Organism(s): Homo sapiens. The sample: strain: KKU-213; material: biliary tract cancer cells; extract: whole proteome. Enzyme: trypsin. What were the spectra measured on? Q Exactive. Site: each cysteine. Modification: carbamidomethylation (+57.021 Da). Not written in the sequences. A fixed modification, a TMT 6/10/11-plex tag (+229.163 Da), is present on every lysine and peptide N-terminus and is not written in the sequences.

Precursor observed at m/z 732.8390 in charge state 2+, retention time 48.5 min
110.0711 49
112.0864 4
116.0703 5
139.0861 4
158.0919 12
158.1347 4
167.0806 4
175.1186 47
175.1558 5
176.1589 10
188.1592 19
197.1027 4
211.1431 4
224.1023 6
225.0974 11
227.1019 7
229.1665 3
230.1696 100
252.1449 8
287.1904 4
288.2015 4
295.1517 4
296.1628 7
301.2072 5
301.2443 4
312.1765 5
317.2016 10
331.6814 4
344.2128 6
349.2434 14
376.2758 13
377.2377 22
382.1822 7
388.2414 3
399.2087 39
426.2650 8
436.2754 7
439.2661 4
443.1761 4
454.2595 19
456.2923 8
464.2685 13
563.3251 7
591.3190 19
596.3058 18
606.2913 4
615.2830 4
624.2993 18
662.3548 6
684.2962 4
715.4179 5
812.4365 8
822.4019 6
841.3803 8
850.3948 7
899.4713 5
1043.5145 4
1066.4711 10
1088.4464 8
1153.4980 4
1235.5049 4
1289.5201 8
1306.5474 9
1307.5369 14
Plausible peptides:
#1 FSCPETDSHR - 99%
PTMs: only the fixed ones | Theoretical neutral mass: 1463.6666 Da | Matched intensity: 62% | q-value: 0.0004 | Source protein: Carnitine O-palmitoyltransferase 1, liver isoform (CPT1A, P50416) | Residues: 740-749 | Organism: Homo sapiens | Order not shown by the fragments: P4-E5, T6-D7
Peak annotations: [(110.0711, "imm H"), (112.0864, "imm R-NH3"), (158.0919, "y1-NH3+"), (175.1186, "y1+"), (197.1027, "internal SH-CO"), (225.0974, "internal SH"), (227.1019, "internal PE"), (230.1696, "tag ion"), (295.1517, "y2-NH3+"), (312.1765, "y2+"), (349.2434, "a1+"), (377.2377, "b1+"), (382.1822, "y3-NH3+"), (399.2087, "y3+"), (436.2754, "a2+"), (443.1761, "internal PETD"), (464.2685, "b2+"), (596.3058, "a3+"), (606.2913, "b3-H2O+"), (615.2830, "y5+"), (624.2993, "b3+"), (822.4019, "a5+"), (841.3803, "y7+"), (850.3948, "b5+"), (1066.4711, "b7+"), (1088.4464, "y9+"), (1153.4980, "b8+")]